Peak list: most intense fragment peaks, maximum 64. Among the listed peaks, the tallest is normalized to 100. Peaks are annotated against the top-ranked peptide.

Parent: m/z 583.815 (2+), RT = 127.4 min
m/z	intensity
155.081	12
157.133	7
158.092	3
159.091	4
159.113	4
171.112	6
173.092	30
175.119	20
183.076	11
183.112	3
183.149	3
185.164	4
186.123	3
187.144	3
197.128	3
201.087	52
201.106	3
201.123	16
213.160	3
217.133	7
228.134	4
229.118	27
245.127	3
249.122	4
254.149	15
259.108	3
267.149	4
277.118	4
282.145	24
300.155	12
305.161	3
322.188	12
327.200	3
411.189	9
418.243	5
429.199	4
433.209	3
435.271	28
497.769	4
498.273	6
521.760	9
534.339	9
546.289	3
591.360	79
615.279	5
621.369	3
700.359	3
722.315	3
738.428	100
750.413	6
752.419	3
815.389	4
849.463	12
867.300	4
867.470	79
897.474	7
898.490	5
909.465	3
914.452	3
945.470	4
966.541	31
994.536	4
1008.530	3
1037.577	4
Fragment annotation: y1-NH3 158.092; internal AV 171.112; a2 173.092; y1 175.119; b2-H2O 183.076; internal VL-CO 185.164; b2 201.087; internal VE-CO 201.123; internal VL 213.160; internal VE 229.118; internal EF-CO 249.122; internal EF-H2O 259.108; internal EF 277.118; b3-H2O 282.145; b3 300.155; y2-NH3 305.161; y2 322.188; b4-H2O 411.189; y3-NH3 418.243; b4 429.199; internal VEFG 433.209; y3 435.271; y4 534.339; y5 591.360; b6-H2O 615.279; y6 738.428; y7-H2O 849.463; y7 867.470; y8 966.541; y9 1037.577
Proposed peptides: {"EAVEFGVLFR": "confident"}
Modifications: none
Formula: C55H83N13O15
Monoisotopic mass: 1165.6132 Da
Share of listed intensity explained: 79%
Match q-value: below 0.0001
Source protein: Signal recognition particle receptor FtsY (ftsY, O67066)
Position in protein: 177-186
Neutral mass: 1165.615 Da
Order not shown by the fragments: none

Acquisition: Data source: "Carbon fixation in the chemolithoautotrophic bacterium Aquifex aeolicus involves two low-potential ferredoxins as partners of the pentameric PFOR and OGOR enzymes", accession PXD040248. Sample from Aquifex aeolicus. The sample: strain: VF5; material: cells; medium: SME mineral medium with H2/CO2 and thiosulfate; time: late exponential phase; extract: soluble fraction. Proteins were cut into peptides with trypsin. Fragmentation was carried out by HCD, with Q Exactive as the instrument.